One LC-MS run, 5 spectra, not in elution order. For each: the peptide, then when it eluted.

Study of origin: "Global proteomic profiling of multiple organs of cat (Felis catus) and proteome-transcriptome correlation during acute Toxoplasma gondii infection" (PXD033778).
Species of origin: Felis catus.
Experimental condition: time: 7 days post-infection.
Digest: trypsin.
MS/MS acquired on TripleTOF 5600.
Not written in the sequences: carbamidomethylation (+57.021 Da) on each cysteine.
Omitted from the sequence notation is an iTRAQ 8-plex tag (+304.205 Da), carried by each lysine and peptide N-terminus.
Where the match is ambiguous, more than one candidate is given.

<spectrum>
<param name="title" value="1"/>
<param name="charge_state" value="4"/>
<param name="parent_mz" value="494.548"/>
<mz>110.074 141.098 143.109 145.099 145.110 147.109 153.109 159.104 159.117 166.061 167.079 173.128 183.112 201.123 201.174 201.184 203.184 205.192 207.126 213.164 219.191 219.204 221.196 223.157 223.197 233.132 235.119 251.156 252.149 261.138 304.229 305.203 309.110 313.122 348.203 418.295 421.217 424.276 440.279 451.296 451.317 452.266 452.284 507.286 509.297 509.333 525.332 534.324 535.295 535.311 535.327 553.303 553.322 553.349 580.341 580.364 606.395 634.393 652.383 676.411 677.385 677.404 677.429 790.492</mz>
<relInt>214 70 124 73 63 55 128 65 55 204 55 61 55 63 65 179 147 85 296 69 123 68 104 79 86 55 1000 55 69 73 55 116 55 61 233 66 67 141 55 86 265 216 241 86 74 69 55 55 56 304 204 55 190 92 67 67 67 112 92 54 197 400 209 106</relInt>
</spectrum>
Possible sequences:
- FTVISVPHLPEK - 99%
Peak identities:
- y3, 677.404
- b2-H2O, 535.311
- y1, 451.317
- b1, 452.284
- int(PHL), 348.203
- immonium H, 110.074
- b2, 553.322
- a1, 424.276
- b3-H2O, 634.393
- y4, 790.492
- b3, 652.383
- int(SVPH), 421.217
- y2, 580.364
- a2, 525.332
Retention time: 39.4 min

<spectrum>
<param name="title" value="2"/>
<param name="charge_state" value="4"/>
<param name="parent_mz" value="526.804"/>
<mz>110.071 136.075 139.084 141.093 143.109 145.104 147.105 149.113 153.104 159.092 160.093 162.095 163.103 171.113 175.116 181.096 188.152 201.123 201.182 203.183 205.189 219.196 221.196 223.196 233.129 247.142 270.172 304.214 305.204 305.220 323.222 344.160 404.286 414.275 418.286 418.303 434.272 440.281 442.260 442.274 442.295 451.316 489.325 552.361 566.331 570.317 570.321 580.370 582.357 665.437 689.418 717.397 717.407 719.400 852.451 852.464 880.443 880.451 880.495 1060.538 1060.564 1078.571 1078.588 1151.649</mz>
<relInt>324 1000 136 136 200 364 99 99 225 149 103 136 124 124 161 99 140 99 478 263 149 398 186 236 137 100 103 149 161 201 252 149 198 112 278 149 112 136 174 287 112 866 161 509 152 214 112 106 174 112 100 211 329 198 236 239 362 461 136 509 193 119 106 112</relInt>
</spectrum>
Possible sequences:
- HQFYPTVVYLTK - 99%
Peak identities:
- immonium Y, 136.075
- y1, 451.316
- y2, 552.361
- b4, 880.451
- immonium H, 110.071
- b1, 442.274
- a4, 852.464
- b3, 717.397
- b6-H2O, 1060.564
- b6, 1078.571
- a1, 414.275
- b2, 570.321
- y3, 665.437
Retention time: 36.5 min

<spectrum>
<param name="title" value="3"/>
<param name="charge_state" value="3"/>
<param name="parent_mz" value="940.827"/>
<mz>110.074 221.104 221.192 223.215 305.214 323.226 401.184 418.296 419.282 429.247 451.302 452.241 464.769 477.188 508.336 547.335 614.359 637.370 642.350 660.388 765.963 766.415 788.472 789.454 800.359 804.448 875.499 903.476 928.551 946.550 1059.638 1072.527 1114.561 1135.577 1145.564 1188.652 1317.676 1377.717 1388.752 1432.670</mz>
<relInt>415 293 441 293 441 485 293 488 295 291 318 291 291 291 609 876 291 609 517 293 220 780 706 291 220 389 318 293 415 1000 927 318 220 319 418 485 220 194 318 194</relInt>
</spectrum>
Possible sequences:
- LELQSALEEAEASLEHEEGK - 99%
Peak identities:
- b6, 946.550
- b7, 1059.638
- b2, 547.335
- y4, 766.415
- b4, 788.472
- y2, 508.336
- y3, 637.370
- b1, 418.296
- b8, 1188.652
- immonium H, 110.074
- b6-H2O, 928.551
- b5, 875.499
- y17-NH3^2, 1072.527
- b10, 1388.752
- y5, 903.476
- y5^2, 452.241
Retention time: 50.1 min

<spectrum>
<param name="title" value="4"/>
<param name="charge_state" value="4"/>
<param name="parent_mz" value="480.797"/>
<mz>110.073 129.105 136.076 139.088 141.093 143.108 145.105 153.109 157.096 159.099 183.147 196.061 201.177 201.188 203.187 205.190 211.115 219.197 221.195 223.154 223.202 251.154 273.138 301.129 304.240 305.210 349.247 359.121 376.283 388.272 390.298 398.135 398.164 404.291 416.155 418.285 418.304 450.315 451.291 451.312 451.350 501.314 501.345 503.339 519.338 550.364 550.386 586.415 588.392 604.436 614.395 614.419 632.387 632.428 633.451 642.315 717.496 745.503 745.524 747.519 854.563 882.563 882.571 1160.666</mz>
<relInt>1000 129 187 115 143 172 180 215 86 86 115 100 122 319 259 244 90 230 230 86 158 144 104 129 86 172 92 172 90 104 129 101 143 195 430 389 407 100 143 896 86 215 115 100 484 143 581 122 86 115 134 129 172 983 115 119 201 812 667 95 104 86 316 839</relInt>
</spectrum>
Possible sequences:
- LTLLHYDPIVK - 99%
Peak identities:
- immonium H, 110.073
- b3, 632.428
- y1, 451.312
- b7, 1160.666
- b4, 745.503
- y2, 550.386
- b2, 519.338
- int(HYD), 416.155
- b1, 418.304
- b5, 882.571
- immonium Y, 136.076
- cleaved tag, 305.210
- a1, 390.298
- int(HY), 301.129
- b3-H2O, 614.419
- a3, 604.436
Retention time: 41.6 min

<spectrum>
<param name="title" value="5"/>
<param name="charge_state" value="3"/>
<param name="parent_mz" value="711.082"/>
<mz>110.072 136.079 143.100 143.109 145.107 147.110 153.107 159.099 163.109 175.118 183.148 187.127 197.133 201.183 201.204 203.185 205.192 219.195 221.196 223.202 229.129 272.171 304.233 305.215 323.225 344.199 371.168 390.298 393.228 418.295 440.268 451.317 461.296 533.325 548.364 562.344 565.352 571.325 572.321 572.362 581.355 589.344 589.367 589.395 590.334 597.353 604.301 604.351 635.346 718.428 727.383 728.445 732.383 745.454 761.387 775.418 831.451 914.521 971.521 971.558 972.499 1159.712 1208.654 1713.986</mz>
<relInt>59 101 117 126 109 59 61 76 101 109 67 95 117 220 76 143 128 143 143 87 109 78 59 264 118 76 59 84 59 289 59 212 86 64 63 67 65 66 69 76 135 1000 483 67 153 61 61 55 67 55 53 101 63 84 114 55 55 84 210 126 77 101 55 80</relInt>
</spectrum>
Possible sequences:
- LYFKPIGDPVFAR - 99%
Peak identities:
- y5, 589.344
- b1, 418.295
- y9, 971.521
- b2, 581.355
- y7, 761.387
- y2-NH3, 229.129
- y1, 175.118
- immonium Y, 136.079
- a1, 390.298
- y12, 1713.986
- b4-NH3^2, 572.362
- y5-NH3, 572.321
- y3, 393.228
Retention time: 41.1 min